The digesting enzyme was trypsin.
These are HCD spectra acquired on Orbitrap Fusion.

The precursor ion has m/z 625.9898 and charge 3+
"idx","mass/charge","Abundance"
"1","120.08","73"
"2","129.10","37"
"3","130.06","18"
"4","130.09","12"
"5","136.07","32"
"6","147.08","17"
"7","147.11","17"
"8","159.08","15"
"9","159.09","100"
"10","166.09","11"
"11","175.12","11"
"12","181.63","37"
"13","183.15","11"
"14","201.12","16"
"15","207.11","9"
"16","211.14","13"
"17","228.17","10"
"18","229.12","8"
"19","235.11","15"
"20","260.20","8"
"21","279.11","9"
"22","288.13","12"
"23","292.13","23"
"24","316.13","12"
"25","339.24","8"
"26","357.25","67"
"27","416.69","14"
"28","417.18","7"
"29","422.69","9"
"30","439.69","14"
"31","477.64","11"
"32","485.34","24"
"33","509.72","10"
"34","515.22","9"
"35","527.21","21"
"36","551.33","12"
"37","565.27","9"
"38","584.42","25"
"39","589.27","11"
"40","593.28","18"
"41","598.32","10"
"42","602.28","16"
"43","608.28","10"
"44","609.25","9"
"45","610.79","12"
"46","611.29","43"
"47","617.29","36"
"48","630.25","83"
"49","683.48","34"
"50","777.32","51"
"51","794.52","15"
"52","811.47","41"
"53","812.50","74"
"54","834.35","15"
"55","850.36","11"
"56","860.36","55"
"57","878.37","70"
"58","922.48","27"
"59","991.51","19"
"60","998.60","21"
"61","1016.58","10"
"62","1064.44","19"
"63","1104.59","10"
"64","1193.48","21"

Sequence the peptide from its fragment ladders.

For precursor m/z 625.9898 and charge 3+: neutral mass 1874.948 Da.

y-ion ladder, read starting at the C-terminus, from H2O plus a proton (19.018):
y1 147.11: +128.09 = K
y2 260.20: +113.09 = L/I
y3 357.25: +97.05 = P
y4 485.34: +128.09 = K
y5 584.42: +99.08 = V
y6 683.48: +99.06 = V
y8 998.60: +315.12 = a gap that may be E + W (this step gives no order)
From: last y ion; to: whole peptide (MH+); difference: 877.35 = an unresolved gap

b series | from N-terminus | start H+ (1.007):
b(n) 515.22: +514.21 = an unresolved gap
b(n) 630.25: +115.03 = D
b(n) 777.32: +147.07 = F
b(n) 878.37: +101.05 = T
b(n) 1064.44: +186.07 = W
b(n) 1193.48: +129.04 = E

Partial sequence: [gap 514.21]DFTWEVVKPLK. L stands for leucine or isoleucine, which have the same mass.

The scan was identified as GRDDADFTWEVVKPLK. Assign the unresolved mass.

- GRDDA: calculated 514.214, observed 514.21
The whole peptide comes to 1874.953 Da, against 1874.948 measured.

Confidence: high, 99%
Fragment assignments: y1 (147.11); y2 (260.20); y3 (357.25); y4 (485.34); y5 (584.42); y6 (683.48); y8 (998.60); b5 (515.22); b6 (630.25); b7 (777.32); b8 (878.37); b8++ (439.69); b9 (1064.44); b10 (1193.48); y1-H2O (129.10); y1-NH3 (130.09); y3-H2O (339.24); y7-H2O (794.52); b8-H2O (860.36); internal PL-CO (183.15); internal EV-CO (201.12); internal PL (211.14); internal VK (228.17); internal EV (229.12); internal TW (288.13); internal WE (316.13); immonium F (120.08); immonium W (159.09)